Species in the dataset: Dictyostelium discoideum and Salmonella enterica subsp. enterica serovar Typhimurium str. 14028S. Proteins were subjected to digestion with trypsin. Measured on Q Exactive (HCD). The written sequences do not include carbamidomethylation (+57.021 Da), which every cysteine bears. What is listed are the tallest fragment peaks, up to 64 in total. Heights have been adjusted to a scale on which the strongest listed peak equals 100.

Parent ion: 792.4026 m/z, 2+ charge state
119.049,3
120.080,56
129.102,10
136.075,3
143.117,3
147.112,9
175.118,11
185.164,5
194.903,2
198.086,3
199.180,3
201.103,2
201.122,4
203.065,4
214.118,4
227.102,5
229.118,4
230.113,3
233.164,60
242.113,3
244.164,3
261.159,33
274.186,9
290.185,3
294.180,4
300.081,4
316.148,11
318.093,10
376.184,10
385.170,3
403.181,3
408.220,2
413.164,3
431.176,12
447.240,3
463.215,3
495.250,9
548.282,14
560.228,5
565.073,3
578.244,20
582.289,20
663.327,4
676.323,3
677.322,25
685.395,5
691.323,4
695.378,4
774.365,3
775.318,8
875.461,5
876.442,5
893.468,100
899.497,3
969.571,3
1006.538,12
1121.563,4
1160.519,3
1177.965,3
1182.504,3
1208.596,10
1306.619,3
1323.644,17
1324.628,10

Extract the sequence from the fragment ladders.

The precursor at m/z 792.4026, charge 2+, has a neutral mass of 1582.791 Da.

For the y series, read from the C-terminus and start from water plus a proton (19.018):
y1 147.112: +128.094 = K
y2 294.180: +147.068 = F
y3 408.220: +114.040 = N
y4 495.250: +87.030 = S
y5 582.289: +87.039 = S
y6 695.378: +113.089 = L/I
y8 893.468: +198.090 = maybe P + T; order not shown
y9 1006.538: +113.070 = L/I
y10 1121.563: +115.025 = D
y11 1208.596: +87.033 = S
MH+ minus the last y ion: 375.20 = an unresolved gap

b ladder (N-terminus first), start = proton (1.007):
b2 261.159: +260.152 = maybe F + L/I; order not shown
b3 376.184: +115.025 = D
b4 463.215: +87.031 = S
b5 578.244: +115.029 = D
b6 691.323: +113.079 = L/I

Result: {260.152}DSDL{198.090}LSSNFK, incomplete where a mass is shown. Leu and Ile weigh the same, so both are written L.

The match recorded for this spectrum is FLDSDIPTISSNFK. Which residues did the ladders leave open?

- FL: calculated 260.152, observed 260.152
- PT: calculated 198.100, observed 198.090
Its calculated mass is 1582.788 Da, and the precursor gives 1582.791.

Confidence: 99%
Labelled peaks:
147.112 → y1
294.180 → y2
408.220 → y3
495.250 → y4
582.289 → y5
695.378 → y6
893.468 → y8
447.240 → y8^2+
1006.538 → y9
1121.563 → y10
1208.596 → y11
1323.644 → y12
261.159 → b2
376.184 → b3
463.215 → b4
578.244 → b5
691.323 → b6
129.102 → y1-18
875.461 → y8-18
876.442 → y8-17
1306.619 → y12-17
560.228 → b5-18
233.164 → a2
663.327 → a6
201.122 → internal IS
203.065 → internal DS
229.118 → internal LD
300.081 → internal DSD-18
316.148 → internal LDS
318.093 → internal DSD
431.176 → internal LDSD
120.080 → F immonium